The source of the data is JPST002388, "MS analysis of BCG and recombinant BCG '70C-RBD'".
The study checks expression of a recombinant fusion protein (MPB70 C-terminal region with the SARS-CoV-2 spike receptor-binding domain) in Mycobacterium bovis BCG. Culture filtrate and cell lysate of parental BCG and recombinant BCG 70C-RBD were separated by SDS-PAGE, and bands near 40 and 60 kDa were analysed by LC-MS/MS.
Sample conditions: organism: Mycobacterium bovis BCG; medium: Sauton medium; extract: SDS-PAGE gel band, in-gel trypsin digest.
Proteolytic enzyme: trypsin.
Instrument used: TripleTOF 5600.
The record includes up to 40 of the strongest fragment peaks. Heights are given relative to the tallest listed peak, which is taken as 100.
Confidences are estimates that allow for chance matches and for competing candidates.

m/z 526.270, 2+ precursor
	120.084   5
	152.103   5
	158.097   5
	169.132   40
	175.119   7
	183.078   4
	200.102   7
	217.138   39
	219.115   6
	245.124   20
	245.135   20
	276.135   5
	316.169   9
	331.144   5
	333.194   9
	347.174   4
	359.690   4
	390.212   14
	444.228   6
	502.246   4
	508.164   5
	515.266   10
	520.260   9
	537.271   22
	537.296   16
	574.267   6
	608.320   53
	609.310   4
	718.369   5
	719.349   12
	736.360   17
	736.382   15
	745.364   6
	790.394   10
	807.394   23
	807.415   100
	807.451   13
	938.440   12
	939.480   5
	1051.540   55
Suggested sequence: LMAQAFGASR (99%)
Theoretical neutral mass: 1050.5280 Da
Share of listed intensity explained: 75%
Bond coverage: 9 of 9
Measured neutral mass: 1050.525 Da
Marked peaks:
- 807.415: y8
- 1051.540: parent
- 608.320: y6
- 217.138: a2
- 537.271: y5
- 245.124: y2-NH3
- 245.135: b2
- 736.382: y7
- 390.212: y4
- 719.349: b7
- 938.440: y9
- 790.394: b8
- 515.266: b5
- 333.194: y3
- 520.260: y5-NH3
- 316.169: b3
- 175.119: y1
- 200.102: internal-AQ
- 219.115: internal-AF
- 444.228: b4
- 718.369: y7-H2O
- 120.084: F immonium
- 276.135: internal-AFG
- 331.144: internal-MAQ
- 347.174: internal-QAF
- 359.690: y7-H2O^2